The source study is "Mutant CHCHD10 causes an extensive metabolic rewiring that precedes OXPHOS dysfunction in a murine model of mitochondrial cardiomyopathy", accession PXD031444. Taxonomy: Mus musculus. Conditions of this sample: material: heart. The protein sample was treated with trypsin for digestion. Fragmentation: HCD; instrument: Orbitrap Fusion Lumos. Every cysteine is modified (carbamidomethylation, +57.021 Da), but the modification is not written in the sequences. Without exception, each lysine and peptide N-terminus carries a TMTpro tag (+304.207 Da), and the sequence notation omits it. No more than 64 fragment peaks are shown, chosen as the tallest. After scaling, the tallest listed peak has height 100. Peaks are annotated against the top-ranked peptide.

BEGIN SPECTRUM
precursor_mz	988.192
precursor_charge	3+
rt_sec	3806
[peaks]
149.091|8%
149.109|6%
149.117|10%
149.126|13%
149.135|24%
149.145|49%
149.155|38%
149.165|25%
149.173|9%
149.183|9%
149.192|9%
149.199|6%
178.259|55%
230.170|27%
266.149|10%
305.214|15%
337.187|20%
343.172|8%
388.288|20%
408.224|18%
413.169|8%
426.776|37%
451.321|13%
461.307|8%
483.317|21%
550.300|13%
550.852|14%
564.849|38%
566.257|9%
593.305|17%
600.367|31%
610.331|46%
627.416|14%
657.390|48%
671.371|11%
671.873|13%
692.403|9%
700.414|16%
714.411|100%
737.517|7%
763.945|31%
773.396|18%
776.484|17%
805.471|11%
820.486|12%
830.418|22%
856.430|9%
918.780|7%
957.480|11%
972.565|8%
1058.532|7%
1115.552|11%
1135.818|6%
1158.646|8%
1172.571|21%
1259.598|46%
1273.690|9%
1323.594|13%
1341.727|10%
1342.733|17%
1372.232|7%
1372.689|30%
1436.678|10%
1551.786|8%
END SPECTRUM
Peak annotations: y3 (343.172); y6 (610.331); y7 (773.396); y13 (1323.594); y14 (1436.678); b1 (737.517); b2^2 (426.776); b3^2 (483.317); b4^2 (564.849); b5^2 (600.367); b6^2 (657.390); b7^2 (714.411); b8^2 (763.945); b9^2 (820.486); y6-NH3 (593.305); y8-CH4SO (856.430); y9-CH4SO (957.480); y10-CH4SO (1058.532); y11-CH4SO (1115.552); y12-CH4SO (1172.571); y13-CH4SO (1259.598); y14-CH4SO (1372.689); intact tag (305.214)
Best hit: KDLYANNVLSGGTTM(ox)YPGIAD(-h2o)R
Match confidence: fairly confident
Mods: oxidation on M15 and dehydration on D21
Chemical formula: C118[13C]14H210N30[15N]4O40S
Calculated mass: 2961.5515 Da
Explained intensity: 49%
Bond coverage: 12 of 21
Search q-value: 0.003
Measured neutral mass: 2961.554 Da